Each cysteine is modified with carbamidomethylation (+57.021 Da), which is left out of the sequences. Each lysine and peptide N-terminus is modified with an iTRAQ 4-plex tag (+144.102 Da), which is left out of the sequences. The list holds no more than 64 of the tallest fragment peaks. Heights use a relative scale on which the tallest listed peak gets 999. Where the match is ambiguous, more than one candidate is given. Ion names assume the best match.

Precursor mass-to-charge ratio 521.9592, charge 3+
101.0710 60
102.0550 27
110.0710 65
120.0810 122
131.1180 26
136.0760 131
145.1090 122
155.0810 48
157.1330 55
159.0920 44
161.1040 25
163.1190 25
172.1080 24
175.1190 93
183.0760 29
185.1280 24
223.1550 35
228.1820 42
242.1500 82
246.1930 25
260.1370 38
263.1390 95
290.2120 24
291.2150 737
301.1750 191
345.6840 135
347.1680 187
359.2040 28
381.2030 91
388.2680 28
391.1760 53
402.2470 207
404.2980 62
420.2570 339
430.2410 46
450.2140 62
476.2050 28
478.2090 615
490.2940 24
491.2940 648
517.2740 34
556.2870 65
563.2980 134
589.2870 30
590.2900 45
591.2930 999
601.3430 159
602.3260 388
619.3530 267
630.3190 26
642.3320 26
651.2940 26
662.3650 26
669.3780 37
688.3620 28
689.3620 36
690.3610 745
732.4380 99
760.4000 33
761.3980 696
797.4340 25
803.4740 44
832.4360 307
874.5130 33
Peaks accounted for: 291.2150 is y1 +K, 420.2570 is y2 +E, 491.2940 is y3 +A, 619.3530 is y4 +Q, 732.4380 is y5 +I, 803.4740 is y6 +A, 874.5130 is y7 +A, 347.1680 is b2 +SD, 478.2090 is b3 +M, 591.2930 is b4 +I, 690.3610 is b5 +V, 761.3980 is b6 +A, 832.4360 is b7 +A, 402.2470 is y2-18, 601.3430 is y4-18, 602.3260 is y4-17, 301.1750 is y4-18(2+), 450.2140 is a3, 563.2980 is a4, 662.3650 is a5, 157.1330 is internal-AI-28, 185.1280 is internal-AI, 242.1500 is internal-IQ, 101.0710 is Q immonium, 102.0550 is E immonium, 145.1090 is whole tag
Suggested sequence: SDMIVAAIQAEK
Conf.: 0.99
Modifications: only the fixed ones; Elemental formula: C62[13C]6H118N16[15N]2O21S; Error: -1.5 ppm; Neutral mass: 1562.856 Da; Peptide ends: one end was not made by the enzyme

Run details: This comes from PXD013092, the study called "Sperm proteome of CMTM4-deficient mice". Sampled organism(s): Mus musculus. Sample details: material: sperm; itraq mix: Cmtm4 knockout and wild type. The digesting enzyme was trypsin. For these measurements the instrument was Q Exactive.